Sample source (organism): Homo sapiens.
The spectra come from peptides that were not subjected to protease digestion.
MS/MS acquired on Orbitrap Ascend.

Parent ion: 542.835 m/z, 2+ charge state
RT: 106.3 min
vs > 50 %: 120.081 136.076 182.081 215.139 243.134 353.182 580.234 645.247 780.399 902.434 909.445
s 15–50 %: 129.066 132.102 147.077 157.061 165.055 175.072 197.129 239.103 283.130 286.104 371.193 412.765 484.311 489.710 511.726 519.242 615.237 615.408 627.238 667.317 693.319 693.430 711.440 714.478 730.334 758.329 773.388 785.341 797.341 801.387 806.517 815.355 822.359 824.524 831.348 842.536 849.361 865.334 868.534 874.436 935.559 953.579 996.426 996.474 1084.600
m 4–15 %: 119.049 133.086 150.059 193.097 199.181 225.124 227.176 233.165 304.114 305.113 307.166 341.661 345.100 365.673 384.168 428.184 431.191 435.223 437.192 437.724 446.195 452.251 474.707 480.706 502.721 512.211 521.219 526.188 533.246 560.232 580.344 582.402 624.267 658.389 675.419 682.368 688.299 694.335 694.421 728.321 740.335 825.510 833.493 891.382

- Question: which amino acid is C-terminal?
  L/I, leucine or isoleucine.

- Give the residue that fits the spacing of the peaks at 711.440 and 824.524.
  The interval measures 113.084 and matches leucine or isoleucine (L/I), residue mass 113.084.

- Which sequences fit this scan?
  {"ELQVKLLEL": "secure"}

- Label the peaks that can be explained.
  - y1, 132.102
- y5, 615.408
- y6, 714.478
- y7, 842.536
- b2, 243.134
- b3, 371.193
- b6, 711.440
- b7, 824.524
- b7++, 412.765
- y7-NH3, 825.510
- b2-H2O, 225.124
- b3-H2O, 353.182
- b4-H2O, 452.251
- b5-H2O, 580.344
- b6-H2O, 693.430
- b6-NH3, 694.421
- b7-H2O, 806.517
- b8-H2O, 935.559
- a2, 215.139
- internal-KLLE, 484.311

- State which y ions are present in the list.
  y1, y5, y6 and y7.

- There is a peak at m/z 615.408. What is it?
  m/z: 615.408 | Ion: y5 | Description: the last 5 residues (KLLEL), charge 1+